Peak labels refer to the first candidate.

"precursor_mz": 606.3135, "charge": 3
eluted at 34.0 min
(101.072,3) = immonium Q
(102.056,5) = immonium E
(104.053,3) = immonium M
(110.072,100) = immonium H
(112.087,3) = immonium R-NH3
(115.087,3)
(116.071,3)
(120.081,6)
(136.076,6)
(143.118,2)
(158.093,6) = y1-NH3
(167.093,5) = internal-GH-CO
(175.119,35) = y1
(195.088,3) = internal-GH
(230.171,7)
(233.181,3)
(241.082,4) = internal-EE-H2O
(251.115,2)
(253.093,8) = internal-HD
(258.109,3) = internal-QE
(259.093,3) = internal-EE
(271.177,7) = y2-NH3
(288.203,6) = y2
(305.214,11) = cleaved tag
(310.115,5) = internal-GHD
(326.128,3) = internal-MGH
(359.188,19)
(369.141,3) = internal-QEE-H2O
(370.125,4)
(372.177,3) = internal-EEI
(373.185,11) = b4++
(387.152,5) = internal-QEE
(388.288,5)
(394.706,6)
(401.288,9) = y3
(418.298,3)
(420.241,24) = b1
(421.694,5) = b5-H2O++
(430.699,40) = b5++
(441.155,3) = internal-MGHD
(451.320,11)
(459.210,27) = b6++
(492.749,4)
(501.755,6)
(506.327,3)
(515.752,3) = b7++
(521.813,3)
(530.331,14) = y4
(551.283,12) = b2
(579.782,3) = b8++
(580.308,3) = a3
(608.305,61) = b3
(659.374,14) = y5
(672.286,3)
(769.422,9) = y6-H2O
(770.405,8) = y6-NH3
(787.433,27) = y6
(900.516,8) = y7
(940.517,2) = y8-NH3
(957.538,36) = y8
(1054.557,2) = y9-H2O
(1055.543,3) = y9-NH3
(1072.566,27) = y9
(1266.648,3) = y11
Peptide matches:
* (tmtpro)-DMGHDGIQEEILR (99%)
PTMs: a TMTpro tag on the N-terminus | Molecular formula: C70[13C]7H126N20[15N]2O26S | Monoisotopic mass: 1815.9110 Da | Explained intensity: 85% | Protein match: Chromatin-remodeling ATPase INO80 (Ino80, Q6ZPV2) | Location: 406-418 | Measured neutral mass: 1815.919 Da | Order taken from the database: none

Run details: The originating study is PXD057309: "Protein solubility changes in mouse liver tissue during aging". Sample origin: Mus musculus. Proteins were cut into peptides with trypsin. Acquired on Orbitrap Exploris 480 with HCD.